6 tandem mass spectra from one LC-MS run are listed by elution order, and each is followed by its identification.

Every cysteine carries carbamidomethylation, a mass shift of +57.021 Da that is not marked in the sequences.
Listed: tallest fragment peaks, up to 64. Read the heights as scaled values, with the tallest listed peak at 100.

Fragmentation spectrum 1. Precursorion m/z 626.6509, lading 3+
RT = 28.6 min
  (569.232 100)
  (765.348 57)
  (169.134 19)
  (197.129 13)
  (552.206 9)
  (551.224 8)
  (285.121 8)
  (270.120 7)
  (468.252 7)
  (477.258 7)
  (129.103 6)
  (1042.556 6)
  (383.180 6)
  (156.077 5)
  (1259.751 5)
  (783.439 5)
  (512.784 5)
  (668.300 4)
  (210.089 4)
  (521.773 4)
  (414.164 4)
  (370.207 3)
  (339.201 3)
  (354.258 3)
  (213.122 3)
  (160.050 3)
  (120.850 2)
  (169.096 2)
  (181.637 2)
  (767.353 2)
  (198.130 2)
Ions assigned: y1 156.08, AP internal 169.10, PV-CO internal 169.13, PV internal 197.13, PV internal iso1 198.13, y2 270.12, y5++ 285.12, b3-H2O 339.20, VQAA internal 370.21, y7++ 383.18, PSDN internal 414.16, b10-H2O++ 477.26, y5-H2O 551.22, y5-NH3 552.21, y5 569.23, y6 668.30, y7 765.35, b8 783.44, b11 1042.56
Likeliest peptide: EKVQAAVGTSAAPVPSDNH (90%)

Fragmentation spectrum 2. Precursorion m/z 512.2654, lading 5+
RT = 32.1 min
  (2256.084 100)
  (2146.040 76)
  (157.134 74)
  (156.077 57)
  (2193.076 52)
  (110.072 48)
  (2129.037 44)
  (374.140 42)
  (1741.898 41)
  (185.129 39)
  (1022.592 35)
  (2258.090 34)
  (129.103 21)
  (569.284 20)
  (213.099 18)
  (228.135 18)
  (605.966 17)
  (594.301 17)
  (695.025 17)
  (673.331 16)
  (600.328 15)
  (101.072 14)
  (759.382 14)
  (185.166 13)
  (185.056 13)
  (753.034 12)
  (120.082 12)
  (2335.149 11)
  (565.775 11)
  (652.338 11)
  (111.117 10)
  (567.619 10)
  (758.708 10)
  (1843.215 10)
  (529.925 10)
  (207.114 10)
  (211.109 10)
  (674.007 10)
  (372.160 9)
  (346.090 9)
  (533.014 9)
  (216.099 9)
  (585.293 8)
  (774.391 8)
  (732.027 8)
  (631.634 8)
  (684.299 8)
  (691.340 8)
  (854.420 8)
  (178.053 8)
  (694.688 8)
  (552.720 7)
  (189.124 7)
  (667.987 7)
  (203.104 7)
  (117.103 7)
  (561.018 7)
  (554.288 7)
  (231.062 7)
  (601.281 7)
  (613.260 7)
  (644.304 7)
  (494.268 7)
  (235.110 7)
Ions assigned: immonium Q 101.07, immonium H 110.07, y1 156.08, a2 157.13, b2 185.13, y2 213.10, VQ internal 228.14, y6 613.26, y18+++ 673.33, y7 684.30, y20+++ 758.71, y16 1741.90, y19-NH3 2129.04, y19 2146.04, y20-H2O 2256.08
Likeliest peptide: ALVQQM(+15.99)EQLRQKLGPHAGDVEGH (90%)

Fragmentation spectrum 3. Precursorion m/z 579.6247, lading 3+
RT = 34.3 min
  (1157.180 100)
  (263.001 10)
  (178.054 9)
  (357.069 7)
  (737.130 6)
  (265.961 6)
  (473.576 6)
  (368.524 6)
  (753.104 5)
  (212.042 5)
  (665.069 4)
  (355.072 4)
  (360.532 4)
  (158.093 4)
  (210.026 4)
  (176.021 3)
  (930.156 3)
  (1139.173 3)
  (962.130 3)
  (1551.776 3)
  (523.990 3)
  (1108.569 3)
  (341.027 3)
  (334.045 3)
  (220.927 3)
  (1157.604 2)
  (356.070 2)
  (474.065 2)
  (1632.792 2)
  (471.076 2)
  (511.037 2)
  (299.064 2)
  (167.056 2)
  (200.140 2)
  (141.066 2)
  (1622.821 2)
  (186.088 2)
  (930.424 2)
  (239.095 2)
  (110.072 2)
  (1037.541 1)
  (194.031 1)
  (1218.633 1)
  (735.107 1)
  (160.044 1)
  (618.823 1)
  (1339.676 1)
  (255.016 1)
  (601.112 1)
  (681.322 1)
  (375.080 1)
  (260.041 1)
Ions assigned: immonium H 110.07, a2 158.09, b2 186.09, y11++ 618.82, y6 681.32, y9 1037.54, y10 1108.57, y11-H2O 1218.63, y14 1551.78, y15 1622.82
Likeliest peptide: NADSLQASLRPHADEL (90%)

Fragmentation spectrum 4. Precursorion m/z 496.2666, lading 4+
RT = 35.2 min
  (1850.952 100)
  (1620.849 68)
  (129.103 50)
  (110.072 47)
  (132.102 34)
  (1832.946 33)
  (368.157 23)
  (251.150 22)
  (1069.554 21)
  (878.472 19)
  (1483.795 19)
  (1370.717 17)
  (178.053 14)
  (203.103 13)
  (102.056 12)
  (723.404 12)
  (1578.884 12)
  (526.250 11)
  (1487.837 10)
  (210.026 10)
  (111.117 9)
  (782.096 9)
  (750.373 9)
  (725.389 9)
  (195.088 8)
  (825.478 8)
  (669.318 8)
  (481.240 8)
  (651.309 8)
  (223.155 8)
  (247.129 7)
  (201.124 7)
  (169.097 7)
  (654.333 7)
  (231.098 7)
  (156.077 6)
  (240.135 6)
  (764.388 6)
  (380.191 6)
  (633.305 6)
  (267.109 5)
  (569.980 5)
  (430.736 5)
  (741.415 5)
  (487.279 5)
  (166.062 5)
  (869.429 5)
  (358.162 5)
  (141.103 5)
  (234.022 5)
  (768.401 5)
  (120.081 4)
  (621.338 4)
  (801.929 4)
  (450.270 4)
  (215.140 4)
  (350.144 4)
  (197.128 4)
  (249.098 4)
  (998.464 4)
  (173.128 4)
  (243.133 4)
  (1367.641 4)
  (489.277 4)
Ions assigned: immonium E 102.06, immonium H 110.07, y1 132.10, PA-CO internal 141.10, PA internal 169.10, LS-CO internal 173.13, TL-H2O internal 197.13, LS internal 201.12, a2 203.10, TL internal 215.14, HL-CO internal 223.16, b2 231.10, LE internal 243.13, y2 247.13, EH-H2O internal 249.10, HL internal 251.15, EH internal 267.11, b3-H2O 350.14, y3-H2O 358.16, b3 368.16, EHL internal 380.19, b4 481.24, PALED internal 526.25, b6-H2O 651.31, b6 669.32, b7-H2O 764.39, b8 869.43, b9 998.46, y14-H2O 1483.80, b17-H2O 1832.95, b17 1850.95
Likeliest peptide: TEHLSTLSEKAKPALEDL (90%)

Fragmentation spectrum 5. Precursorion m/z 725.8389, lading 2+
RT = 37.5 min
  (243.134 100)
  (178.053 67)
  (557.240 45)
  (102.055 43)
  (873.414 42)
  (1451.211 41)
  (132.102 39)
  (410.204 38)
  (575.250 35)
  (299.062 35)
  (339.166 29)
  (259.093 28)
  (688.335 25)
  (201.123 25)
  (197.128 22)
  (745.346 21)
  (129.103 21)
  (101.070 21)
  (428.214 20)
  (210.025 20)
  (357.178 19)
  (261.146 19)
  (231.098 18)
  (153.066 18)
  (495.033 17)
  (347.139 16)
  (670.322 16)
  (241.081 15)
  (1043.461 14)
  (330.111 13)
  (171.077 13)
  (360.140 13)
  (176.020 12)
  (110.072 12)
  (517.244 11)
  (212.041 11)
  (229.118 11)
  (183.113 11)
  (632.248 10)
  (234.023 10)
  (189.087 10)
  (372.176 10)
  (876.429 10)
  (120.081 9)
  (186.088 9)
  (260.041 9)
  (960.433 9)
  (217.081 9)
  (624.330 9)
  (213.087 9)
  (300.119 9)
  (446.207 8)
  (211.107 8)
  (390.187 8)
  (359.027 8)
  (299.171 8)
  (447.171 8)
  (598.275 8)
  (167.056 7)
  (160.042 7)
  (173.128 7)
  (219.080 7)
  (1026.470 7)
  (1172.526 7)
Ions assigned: immonium Q 101.07, a1 102.06, y1 132.10, ST-H2O internal 171.08, GQ internal 186.09, ST internal 189.09, a2 201.12, b2-H2O 211.11, TE-H2O internal 213.09, AM(+15.99) internal 219.08, b2 229.12, TE internal 231.10, EE-H2O internal 241.08, y2-H2O 243.13, EE internal 259.09, y2 261.15, VQA internal 299.17, b3-H2O 339.17, QAM(+15.99) internal 347.14, b3 357.18, TEE internal 360.14, y3-H2O 372.18, y3 390.19, b4-H2O 410.20, b4 428.21, VQAM(+15.99) internal 446.21, STEE internal 447.17, b5-H2O 557.24, b5 575.25, b6-H2O 670.32, b6 688.34, b8 873.41, y8 876.43, b11-H2O 1172.53
Likeliest peptide: EVQAM(+15.99)LGQSTEEL (99%)

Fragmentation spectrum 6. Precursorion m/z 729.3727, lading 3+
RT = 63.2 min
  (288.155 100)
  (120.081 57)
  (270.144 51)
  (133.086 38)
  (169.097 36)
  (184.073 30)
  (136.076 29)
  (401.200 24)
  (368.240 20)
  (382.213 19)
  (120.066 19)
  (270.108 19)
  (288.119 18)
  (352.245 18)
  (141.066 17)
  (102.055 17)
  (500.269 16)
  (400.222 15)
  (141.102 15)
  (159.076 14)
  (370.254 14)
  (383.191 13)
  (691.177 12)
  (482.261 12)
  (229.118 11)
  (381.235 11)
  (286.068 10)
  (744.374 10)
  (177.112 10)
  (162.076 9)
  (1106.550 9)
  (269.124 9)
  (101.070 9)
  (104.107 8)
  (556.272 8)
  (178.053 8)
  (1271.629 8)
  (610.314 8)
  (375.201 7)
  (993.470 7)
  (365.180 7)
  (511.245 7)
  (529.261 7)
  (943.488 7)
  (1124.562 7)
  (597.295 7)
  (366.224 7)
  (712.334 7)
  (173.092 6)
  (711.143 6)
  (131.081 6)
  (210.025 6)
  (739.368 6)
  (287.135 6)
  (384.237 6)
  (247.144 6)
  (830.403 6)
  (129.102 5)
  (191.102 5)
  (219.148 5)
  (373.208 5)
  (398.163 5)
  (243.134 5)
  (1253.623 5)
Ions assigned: immonium Q 101.07, y1-H2O 102.06, y1 120.07, immonium F 120.08, a2 131.08, immonium Y 136.08, b2-H2O 141.07, PA-CO internal 141.10, b2 159.08, PA internal 169.10, y2-H2O 173.09, y2 191.10, FV-CO internal 219.15, VE internal 229.12, EL internal 243.13, FV internal 247.14, GTQ-H2O internal 269.12, b3-H2O 270.11, y3-H2O 270.14, GTQ internal 287.14, b3 288.12, y3 288.16, a4 373.21, NFL internal 375.20, b4-H2O 383.19, LGTQ internal 400.22, b4 401.20, b5-H2O 482.26, b5 500.27, y6-H2O 556.27, b6-NH3 597.30, b9-H2O 943.49, b10-H2O 1106.55, b10 1124.56, b11-H2O 1253.62, b11 1271.63
Likeliest peptide: GTELVNFLSYFVELGTQPAT (90%)

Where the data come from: The sample material stems from Homo sapiens. Experimental condition: material: serum. Protease digestion: not performed. Source instrument: Q Exactive.